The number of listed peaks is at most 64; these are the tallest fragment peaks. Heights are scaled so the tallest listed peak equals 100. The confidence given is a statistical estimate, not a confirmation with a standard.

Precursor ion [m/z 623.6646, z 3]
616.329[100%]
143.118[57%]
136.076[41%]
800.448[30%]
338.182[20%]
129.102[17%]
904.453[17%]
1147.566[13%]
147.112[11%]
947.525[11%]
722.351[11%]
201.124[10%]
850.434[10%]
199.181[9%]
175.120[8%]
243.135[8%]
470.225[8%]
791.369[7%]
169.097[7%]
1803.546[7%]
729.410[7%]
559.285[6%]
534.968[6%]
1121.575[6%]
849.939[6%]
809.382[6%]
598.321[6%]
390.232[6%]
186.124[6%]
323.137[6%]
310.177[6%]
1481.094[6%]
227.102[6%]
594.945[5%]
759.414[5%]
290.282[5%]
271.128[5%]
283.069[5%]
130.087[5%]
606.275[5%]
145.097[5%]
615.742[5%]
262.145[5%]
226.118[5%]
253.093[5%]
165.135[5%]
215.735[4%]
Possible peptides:
#1 [+57.0215]-IPAGYYSLFAIPEKDK (probable, 90%)
Mods: carbamidomethylation on the N-terminus
Elemental formula: C89H133N19O25
Explained intensity: 71%
Bond coverage: 10 of 15
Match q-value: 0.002
Source protein: DUF2911 domain-containing protein (Fjoh_4199, A5FC63)
Organism: Flavobacterium johnsoniae
Measured neutral mass: 1867.972 Da
What each peak is: 616.33 (y5+) | 143.12 (a1+) | 136.08 (immonium Y) | 800.45 (y7+) | 129.10 (y1-H2O+) | 904.45 (b8-H2O+) | 147.11 (y1+) | 947.53 (y8+) | 722.35 (b6+) | 201.12 (int SL) | 850.43 (y15++ isotope) | 470.23 (int PEKD) | 791.37 (b7-H2O+) | 169.10 (int PA) | 729.41 (y6+) | 559.29 (b5+) | 849.94 (y15++) | 809.38 (b7+) | 598.32 (y5-H2O+) | 390.23 (y3+) | 227.10 (int PE) | 130.09 (y1-NH3+) | 226.12 (int PAG)

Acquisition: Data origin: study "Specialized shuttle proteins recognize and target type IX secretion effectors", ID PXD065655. The material is from Flavobacterium johnsoniae. The sample: strain: CJ1827 (streptomycin-resistant derivative of ATCC 17061); material: cell lysate; medium: Casitone Yeast Extract (CYE); extract: anti-GFP co-immunoprecipitation after DSSO cross-linking. The protease here was trypsin. Instrument | Q Exactive Plus. The software merged each recognised isotope cluster into one peak at charge 1.